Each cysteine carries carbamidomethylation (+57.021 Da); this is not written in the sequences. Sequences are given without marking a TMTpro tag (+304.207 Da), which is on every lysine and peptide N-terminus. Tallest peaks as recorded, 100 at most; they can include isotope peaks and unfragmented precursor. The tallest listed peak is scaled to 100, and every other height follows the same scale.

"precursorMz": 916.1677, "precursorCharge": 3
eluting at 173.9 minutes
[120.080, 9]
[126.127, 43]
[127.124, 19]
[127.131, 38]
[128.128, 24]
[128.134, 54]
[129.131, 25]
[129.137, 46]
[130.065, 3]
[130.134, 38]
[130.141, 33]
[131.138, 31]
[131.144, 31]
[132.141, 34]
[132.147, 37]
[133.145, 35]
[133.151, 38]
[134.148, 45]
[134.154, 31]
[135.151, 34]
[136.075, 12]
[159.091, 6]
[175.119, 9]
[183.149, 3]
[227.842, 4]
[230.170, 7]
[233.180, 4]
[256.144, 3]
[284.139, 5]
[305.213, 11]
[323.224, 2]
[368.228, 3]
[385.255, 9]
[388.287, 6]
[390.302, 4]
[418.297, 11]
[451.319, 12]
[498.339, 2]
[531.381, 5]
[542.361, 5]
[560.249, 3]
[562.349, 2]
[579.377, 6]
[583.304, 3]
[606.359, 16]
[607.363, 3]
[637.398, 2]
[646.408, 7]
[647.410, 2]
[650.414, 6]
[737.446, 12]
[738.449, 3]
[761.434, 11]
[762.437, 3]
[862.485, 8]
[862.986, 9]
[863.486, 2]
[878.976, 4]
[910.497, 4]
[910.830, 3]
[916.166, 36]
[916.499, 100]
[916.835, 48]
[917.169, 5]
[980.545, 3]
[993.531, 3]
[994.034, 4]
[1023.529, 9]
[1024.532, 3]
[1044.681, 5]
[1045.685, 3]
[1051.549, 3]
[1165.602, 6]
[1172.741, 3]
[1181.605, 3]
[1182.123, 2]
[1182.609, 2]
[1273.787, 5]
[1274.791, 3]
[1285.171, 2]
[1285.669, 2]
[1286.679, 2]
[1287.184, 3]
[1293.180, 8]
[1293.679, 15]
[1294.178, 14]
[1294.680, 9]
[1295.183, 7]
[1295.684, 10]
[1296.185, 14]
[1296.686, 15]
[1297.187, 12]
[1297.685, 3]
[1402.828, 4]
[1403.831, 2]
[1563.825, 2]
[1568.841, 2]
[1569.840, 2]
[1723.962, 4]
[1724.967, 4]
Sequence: LLDDFDGTYETQGGKIPIR
Estimated confidence: high
Formula: C111[13C]14H198N26[15N]4O38 | Calculated mass: 2745.4834 Da | Cleavages seen: 13 of 18 | Protein match: Ephrin type-A receptor 1 (EPHA1, P21709) | Residues: 773-791 | Observed mass: 2745.481 Da
Interpreted peaks: 916.499 is prec+++ M+1, 128.134 is tag reporter, 916.835 is prec+++ M+2, 129.137 is tag reporter, 134.148 is tag reporter, 126.127 is tag reporter, 127.131 is tag reporter, 133.151 is tag reporter, 130.134 is tag reporter, 132.147 is tag reporter, 916.166 is prec+++, 133.145 is tag reporter, 132.141 is tag reporter, 135.151 is tag reporter, 130.141 is tag reporter, 131.144 is tag reporter, 131.138 is tag reporter, 134.154 is tag reporter, 129.131 is tag reporter, 128.128 is tag reporter, 127.124 is tag reporter, 136.075 is immonium Y, 418.297 is b1, 305.213 is whole tag, 761.434 is b4, 120.080 is immonium F, 175.119 is y1, 385.255 is y3, 862.986 is y13++ M+1, 1023.529 is b6, 862.485 is y13++, 646.408 is b3, 1273.787 is y9, 1044.681 is y7, 917.169 is prec+++ M+3, 531.381 is b2, 910.497 is prec-NH3+++, 390.302 is a1, 1724.967 is y13 M+1, 994.034 is y15++ M+1, 1723.962 is y13, 1402.828 is y10, 1024.532 is b6 M+1, 762.437 is b4 M+1, 368.228 is y3-NH3, 1274.791 is y9 M+1, 1181.605 is b8, 910.830 is prec-NH3+++ M+1, 993.531 is y15++, 1287.184 is b18++ M+1, 1172.741 is y8, 1045.685 is y7 M+1, 498.339 is y4, 1403.831 is y10 M+1, 1182.609 is b8 M+1, 1286.679 is b18++, 863.486 is y13++ M+2, 647.410 is b3 M+1, 637.398 is y9++

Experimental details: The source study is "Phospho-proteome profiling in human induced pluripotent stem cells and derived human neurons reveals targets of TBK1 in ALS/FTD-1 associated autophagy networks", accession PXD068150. The specimen is from Homo sapiens. The sample: method: TMTpro 18-plex, Orbitrap HCD MS2. Protein digestion was performed with trypsin. Fragmentation technique: HCD.